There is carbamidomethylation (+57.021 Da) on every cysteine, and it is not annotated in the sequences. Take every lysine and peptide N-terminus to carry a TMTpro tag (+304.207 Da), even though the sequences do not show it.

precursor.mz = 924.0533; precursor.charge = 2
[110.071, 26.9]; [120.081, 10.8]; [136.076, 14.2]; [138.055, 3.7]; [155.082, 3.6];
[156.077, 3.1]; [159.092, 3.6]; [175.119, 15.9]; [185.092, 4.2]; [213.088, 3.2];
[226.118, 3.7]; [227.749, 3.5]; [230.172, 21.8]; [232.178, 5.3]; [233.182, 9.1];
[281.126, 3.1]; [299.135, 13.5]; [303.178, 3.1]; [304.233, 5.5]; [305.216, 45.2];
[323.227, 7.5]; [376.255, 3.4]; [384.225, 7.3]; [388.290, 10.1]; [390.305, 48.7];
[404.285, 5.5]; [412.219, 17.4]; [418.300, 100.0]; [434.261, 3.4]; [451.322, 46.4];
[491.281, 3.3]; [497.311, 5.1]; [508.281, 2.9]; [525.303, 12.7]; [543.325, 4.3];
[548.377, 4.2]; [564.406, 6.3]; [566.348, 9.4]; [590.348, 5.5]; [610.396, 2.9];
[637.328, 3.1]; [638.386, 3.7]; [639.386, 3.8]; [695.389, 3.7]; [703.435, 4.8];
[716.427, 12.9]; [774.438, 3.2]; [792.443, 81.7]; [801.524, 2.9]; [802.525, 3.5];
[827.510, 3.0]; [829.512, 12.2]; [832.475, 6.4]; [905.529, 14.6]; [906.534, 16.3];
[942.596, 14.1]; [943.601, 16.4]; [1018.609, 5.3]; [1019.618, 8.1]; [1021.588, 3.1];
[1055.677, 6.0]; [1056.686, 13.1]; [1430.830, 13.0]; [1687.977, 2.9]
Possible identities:
1. IPSNILLPEDK	probable, 90%
PTMs: only the fixed ones
Monoisotopic mass: 1846.1061 Da
Intensity explained: 64%
Species: Homo sapiens
Order not shown by the fragments: P2-N4
Peak assignments:
[110.071, 26.9] ?; [120.081, 10.8] ?; [136.076, 14.2] ?; [138.055, 3.7] ?; [155.082, 3.6] ?;
[156.077, 3.1] ?; [159.092, 3.6] ?; [175.119, 15.9] ?; [185.092, 4.2] PS internal; [213.088, 3.2] ?;
[226.118, 3.7] ?; [227.749, 3.5] ?; [230.172, 21.8] ?; [232.178, 5.3] ?; [233.182, 9.1] ?;
[281.126, 3.1] PSN-H2O internal; [299.135, 13.5] PSN internal; [303.178, 3.1] ?; [304.233, 5.5] ?; [305.216, 45.2] intact tag;
[323.227, 7.5] ?; [376.255, 3.4] ?; [384.225, 7.3] ?; [388.290, 10.1] ?; [390.305, 48.7] a1;
[404.285, 5.5] ?; [412.219, 17.4] PSNI internal; [418.300, 100.0] b1; [434.261, 3.4] ?; [451.322, 46.4] y1;
[491.281, 3.3] ?; [497.311, 5.1] ?; [508.281, 2.9] ?; [525.303, 12.7] PSNIL internal; [543.325, 4.3] ?;
[548.377, 4.2] ?; [564.406, 6.3] ?; [566.348, 9.4] y2; [590.348, 5.5] ?; [610.396, 2.9] ?;
[637.328, 3.1] ?; [638.386, 3.7] PSNILL internal; [639.386, 3.8] ?; [695.389, 3.7] y3; [703.435, 4.8] ?;
[716.427, 12.9] b4; [774.438, 3.2] y4-H2O; [792.443, 81.7] y4; [801.524, 2.9] ?; [802.525, 3.5] ?;
[827.510, 3.0] ?; [829.512, 12.2] b5; [832.475, 6.4] ?; [905.529, 14.6] y5; [906.534, 16.3] y5 13C;
[942.596, 14.1] b6; [943.601, 16.4] b6 13C; [1018.609, 5.3] y6; [1019.618, 8.1] ?; [1021.588, 3.1] ?;
[1055.677, 6.0] b7; [1056.686, 13.1] ?; [1430.830, 13.0] ?; [1687.977, 2.9] ?

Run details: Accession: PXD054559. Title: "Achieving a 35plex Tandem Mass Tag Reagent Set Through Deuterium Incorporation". Sample from Homo sapiens. Sample conditions: material: cells. Proteins were subjected to digestion with trypsin. Fragment ions were generated by HCD.